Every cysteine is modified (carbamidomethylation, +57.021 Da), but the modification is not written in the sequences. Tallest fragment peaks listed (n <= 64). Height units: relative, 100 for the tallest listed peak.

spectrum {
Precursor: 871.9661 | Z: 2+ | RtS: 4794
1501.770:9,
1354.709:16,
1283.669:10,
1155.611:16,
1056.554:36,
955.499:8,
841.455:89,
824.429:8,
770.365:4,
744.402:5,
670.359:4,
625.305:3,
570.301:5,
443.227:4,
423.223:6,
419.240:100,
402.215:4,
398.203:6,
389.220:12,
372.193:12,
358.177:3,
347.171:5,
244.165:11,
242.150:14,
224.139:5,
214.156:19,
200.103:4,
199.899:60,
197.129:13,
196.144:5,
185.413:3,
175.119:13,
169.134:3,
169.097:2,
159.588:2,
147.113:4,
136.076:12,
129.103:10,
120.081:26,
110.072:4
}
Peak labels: {"120.081": "immonium F", "175.119": "y1", "200.103": "internal-AQ", "214.156": "a2", "224.139": "b2-18", "242.150": "b2", "347.171": "internal-FAQ", "372.193": "b3-17", "389.220": "b3", "402.215": "y3-17", "419.240": "y3", "423.223": "internal-PPID", "443.227": "b4-17", "570.301": "b5-18", "670.359": "b6-17", "744.402": "y6", "824.429": "y7-17", "841.455": "y7", "955.499": "y8", "1056.554": "y9", "1155.611": "y10", "1283.669": "y11", "1354.709": "y12", "1501.770": "y13"}
Peptide matches: {"QLFAQVTNPPIDPFR": "99%"}
Modifications: none; Formula: C81H123N21O22; Calculated mass: 1741.9152 Da; Mass error: +1.4 ppm; Explained intensity: 74%; Bonds covered: 10 of 14; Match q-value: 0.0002; From protein: glutamate synthase (NADH) (LOC413372, A0A7M7L285); Position in protein: 551-565; Species: Apis mellifera; Observed mass: 1741.918 Da; Residues whose order the peaks leave open: Q1-L2, P10-D12, P13-F14

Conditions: Biological source: Apis mellifera. Proteolysis: trypsin. Tandem mass spectra were obtained on Q Exactive.